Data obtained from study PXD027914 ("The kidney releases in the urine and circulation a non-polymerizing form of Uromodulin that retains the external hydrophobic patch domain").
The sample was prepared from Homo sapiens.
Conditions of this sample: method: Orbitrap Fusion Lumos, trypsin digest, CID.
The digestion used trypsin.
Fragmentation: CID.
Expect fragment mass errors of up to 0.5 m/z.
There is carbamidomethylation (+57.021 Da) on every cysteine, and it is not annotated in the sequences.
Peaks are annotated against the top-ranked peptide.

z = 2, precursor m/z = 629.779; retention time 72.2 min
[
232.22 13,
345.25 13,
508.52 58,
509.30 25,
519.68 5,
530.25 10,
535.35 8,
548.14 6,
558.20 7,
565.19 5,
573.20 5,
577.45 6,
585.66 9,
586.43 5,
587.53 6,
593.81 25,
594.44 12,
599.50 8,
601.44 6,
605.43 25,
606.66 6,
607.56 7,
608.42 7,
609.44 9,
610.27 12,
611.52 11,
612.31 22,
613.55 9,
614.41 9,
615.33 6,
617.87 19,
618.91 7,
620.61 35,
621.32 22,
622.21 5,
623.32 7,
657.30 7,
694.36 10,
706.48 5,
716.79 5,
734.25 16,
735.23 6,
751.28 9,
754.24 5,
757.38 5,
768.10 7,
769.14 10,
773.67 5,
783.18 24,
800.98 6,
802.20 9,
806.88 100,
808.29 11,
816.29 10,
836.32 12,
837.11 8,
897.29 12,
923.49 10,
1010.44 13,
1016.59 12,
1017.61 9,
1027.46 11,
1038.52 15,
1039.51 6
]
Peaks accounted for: [(232.22, "y2 +GR"), (345.25, "y3 +L"), (508.52, "y4 +Y"), (694.36, "y5 +W"), (923.49, "y7 +DN"), (1038.52, "y8 +D"), (601.44, "y9 2+ +Y"), (565.19, "b5"), (751.28, "b6 +W"), (1027.46, "b8 +YL"), (548.14, "b5-NH3"), (734.25, "b6-NH3"), (897.29, "b7-NH3"), (1010.44, "b8-NH3"), (620.61, "precursor-H2O 2+"), (735.23, "b6-NH3 isotope"), (1039.51, "y8 isotope")]
Candidate sequences:
  GYDDNWYLGR [secure]
Modifications: none
Chemical formula: C57H75N15O18
Monoisotopic mass: 1257.5415 Da
Intensity explained: 30%
Cleavages seen: 7 of 9
Specificity: one end was not made by the enzyme